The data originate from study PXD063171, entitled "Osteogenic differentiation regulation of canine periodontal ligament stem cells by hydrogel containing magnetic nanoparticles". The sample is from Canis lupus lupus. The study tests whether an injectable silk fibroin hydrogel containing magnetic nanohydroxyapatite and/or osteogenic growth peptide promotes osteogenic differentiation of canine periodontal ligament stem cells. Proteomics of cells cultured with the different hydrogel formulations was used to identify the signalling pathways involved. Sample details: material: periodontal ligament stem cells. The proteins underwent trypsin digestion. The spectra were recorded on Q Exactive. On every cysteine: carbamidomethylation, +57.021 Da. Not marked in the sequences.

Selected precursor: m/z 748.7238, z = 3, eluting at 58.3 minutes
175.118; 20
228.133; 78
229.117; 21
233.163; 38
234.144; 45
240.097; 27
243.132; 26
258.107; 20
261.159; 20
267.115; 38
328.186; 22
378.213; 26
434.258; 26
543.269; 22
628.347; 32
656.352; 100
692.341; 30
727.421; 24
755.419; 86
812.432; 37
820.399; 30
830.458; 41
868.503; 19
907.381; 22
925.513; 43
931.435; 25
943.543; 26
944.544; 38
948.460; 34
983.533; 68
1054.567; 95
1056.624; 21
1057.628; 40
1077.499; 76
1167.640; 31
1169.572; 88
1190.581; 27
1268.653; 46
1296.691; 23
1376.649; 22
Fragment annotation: 229.117: int(LD), 234.144: y2, 240.097: int(EQ-H2O), 243.132: int(LE), 258.107: int(EQ), 328.186: int(VLD), 378.213: b7++, 434.258: y4, 543.269: b5, 656.352: b6, 692.341: y6, 727.421: a7, 755.419: b7, 820.399: y7, 868.503: b8, 931.435: y8-NH3, 948.460: y8, 983.533: b9, 1054.567: b10, 1077.499: y9, 1167.640: b11, 1190.581: y10, 1296.691: b12, 1376.649: y12
Leading candidate: RTPMGIVLDALEQQEETVSK (99%)
PTMs: none | Formula: C95H162N26O34S | Monoisotopic mass: 2243.1467 Da | Error: +1.3 ppm | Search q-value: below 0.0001 | From protein: PRA1 family protein (ARL6IP5, A0A8C0S516) | Organism: Canis lupus